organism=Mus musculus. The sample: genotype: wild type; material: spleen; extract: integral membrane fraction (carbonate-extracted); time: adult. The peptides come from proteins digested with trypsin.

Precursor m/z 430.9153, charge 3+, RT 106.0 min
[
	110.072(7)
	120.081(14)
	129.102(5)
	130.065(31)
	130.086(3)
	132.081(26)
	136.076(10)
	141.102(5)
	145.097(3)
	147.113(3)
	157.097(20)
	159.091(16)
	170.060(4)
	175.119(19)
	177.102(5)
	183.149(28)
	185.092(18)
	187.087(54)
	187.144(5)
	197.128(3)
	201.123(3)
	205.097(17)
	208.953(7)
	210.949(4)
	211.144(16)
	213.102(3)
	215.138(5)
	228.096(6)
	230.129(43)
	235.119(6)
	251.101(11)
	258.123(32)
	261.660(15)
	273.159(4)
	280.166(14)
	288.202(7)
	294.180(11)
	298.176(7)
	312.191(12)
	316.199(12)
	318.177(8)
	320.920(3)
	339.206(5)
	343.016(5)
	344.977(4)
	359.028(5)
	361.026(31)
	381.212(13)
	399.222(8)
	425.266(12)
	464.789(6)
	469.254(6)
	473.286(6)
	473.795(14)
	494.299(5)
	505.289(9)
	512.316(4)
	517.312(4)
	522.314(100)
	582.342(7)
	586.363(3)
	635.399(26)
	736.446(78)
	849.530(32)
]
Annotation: immonium H 110.07; internal SP-CO 157.10; immonium W 159.09; y1 175.12; internal PL-CO 183.15; internal SP 185.09; internal LT-CO 187.14; internal LT-H2O 197.13; internal PL 211.14; internal LT 215.14; a2 230.13; internal PH 235.12; b2 258.12; y4²⁺ 261.66; internal SPL-H2O 280.17; y2 288.20; internal PLT-H2O 294.18; internal SPL 298.18; internal PLT 312.19; y8³⁺ 316.20; internal SPLT 399.22; y3 425.27; y8-H2O²⁺ 464.79; y8²⁺ 473.80; y4-NH3 505.29; y9²⁺ 517.31; y4 522.31; y5 635.40; y6 736.45; y7 849.53
Best match: AWSPLTLPHIR - 99%
Elemental formula: C61H95N17O14 | Calculated mass: 1289.7244 Da | Error: -0.3 ppm | Intensity explained: 64% | Cleavages seen: 9 of 10 | Neutral mass: 1289.724 Da